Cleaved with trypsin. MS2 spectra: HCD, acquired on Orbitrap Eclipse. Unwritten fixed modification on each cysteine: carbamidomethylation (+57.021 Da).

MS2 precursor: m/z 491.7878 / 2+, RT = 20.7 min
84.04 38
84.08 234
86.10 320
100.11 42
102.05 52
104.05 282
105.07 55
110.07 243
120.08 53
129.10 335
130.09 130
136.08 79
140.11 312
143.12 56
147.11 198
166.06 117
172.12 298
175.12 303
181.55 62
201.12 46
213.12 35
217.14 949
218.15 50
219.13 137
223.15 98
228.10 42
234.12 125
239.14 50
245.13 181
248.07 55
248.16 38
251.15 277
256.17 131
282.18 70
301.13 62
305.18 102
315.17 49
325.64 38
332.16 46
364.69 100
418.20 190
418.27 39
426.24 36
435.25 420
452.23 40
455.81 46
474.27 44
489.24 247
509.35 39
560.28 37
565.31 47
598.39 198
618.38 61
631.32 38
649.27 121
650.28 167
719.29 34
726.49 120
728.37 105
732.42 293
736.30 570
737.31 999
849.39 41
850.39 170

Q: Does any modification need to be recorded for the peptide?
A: None to report.

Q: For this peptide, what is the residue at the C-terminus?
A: Lysine (K).

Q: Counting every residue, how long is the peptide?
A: 9 residues in total.

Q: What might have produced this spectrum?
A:
1. LHNSLIGTK, 0.99

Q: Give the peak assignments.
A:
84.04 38 n/a
84.08 234 Imm-K-NH3
86.10 320 Imm-L/I
100.11 42 n/a
102.05 52 n/a
104.05 282 n/a
105.07 55 n/a
110.07 243 Imm-H
120.08 53 n/a
129.10 335 y1-H2O
130.09 130 y1-NH3
136.08 79 n/a
140.11 312 n/a
143.12 56 n/a
147.11 198 y1
166.06 117 n/a
172.12 298 n/a
175.12 303 n/a
181.55 62 n/a
201.12 46 y4-NH3++
213.12 35 n/a
217.14 949 n/a
218.15 50 n/a
219.13 137 n/a
223.15 98 a2
228.10 42 n/a
234.12 125 n/a
239.14 50 n/a
245.13 181 n/a
248.07 55 n/a
248.16 38 y2
251.15 277 b2
256.17 131 n/a
282.18 70 n/a
301.13 62 n/a
305.18 102 y3
315.17 49 int(NSL)
325.64 38 n/a
332.16 46 n/a
364.69 100 n/a
418.20 190 n/a
418.27 39 y4
426.24 36 y8-H2O++
435.25 420 y8++
452.23 40 b4
455.81 46 n/a
474.27 44 n/a
489.24 247 n/a
509.35 39 n/a
560.28 37 n/a
565.31 47 b5
598.39 198 n/a
618.38 61 y6
631.32 38 n/a
649.27 121 n/a
650.28 167 n/a
719.29 34 n/a
726.49 120 n/a
728.37 105 n/a
732.42 293 y7
736.30 570 n/a
737.31 999 n/a
849.39 41 n/a
850.39 170 n/a

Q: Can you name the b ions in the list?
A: b2, b4 and b5.

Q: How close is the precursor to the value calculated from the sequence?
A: +0.3 ppm, based on a calculated m/z of 491.7876.